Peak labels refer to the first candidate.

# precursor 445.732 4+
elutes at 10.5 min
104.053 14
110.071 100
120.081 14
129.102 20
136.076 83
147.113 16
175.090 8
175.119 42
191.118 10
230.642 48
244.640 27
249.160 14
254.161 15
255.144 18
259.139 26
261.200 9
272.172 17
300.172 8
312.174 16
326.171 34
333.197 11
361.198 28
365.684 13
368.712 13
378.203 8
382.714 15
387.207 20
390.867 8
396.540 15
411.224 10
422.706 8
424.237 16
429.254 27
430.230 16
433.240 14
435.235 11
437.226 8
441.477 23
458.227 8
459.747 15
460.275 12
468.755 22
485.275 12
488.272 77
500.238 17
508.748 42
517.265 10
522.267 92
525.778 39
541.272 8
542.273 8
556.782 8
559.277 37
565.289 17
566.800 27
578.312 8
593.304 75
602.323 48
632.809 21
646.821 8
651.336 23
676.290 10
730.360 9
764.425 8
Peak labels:
175.119	y1
272.172	y2
435.235	y3
522.267	y4
593.304	y5
730.360	y6
365.684	y6 2+
422.706	y7 2+
458.227	y8 2+
508.748	y9 2+
565.289	y10 2+
646.821	y11 2+
254.161	b2
488.272	b4
244.640	b4 2+
651.336	b5
326.171	b5 2+
764.425	b6
382.714	b6 2+
433.240	b7 2+
468.755	b8 2+
525.778	b9 2+
396.540	b10 3+
255.144	y2-NH3
500.238	y9-NH3 2+
556.782	y10-NH3 2+
424.237	b7-H2O 2+
459.747	b8-H2O 2+
517.265	b9-NH3 2+
460.275	a4
441.477	precursor-NH3 4+
378.203	YIT internal
110.071	imm(H)
136.076	imm(Y)
Peptide: PRPHYITANHASYPR
Probability correct: 99%
Other contenders: nothing close
Explained intensity: 64%
Bonds covered: 12 of 14
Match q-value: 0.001
Order taken from the database: P1-R2, P3-H4

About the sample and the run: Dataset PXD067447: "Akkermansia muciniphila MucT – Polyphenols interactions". The sample was taken from Akkermansia muciniphila ATCC BAA-835. Conditions of this sample: strain: MucT (ATCC BAA-835); material: cells; medium: basal medium; treatment: vehicle control; time: 21 h. The peptides come from proteins digested with trypsin. For these measurements the instrument was Orbitrap Exploris 480 and fragmentation was done by HCD.